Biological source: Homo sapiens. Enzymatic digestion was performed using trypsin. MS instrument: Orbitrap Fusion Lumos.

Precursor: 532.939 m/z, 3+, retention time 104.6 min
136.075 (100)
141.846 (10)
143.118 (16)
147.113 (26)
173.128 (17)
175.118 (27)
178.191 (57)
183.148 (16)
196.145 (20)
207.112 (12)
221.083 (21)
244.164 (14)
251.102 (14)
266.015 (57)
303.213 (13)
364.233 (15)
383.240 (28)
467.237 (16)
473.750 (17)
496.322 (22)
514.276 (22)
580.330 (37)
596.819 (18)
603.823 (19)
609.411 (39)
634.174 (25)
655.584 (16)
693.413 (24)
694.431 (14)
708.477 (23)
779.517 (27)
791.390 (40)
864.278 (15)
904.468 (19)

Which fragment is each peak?
y1 147.113
int. ILH 364.233
y3 383.240
y4 496.322
y5 609.411
b6 634.174
y6 708.477
y7 779.517

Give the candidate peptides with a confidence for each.
ADGDC(+57.02)DLAAVILHVK, 99%

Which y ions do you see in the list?
y1, y3, y4, y5, y6 and y7.

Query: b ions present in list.
b6.

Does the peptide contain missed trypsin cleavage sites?
Missed sites: 0.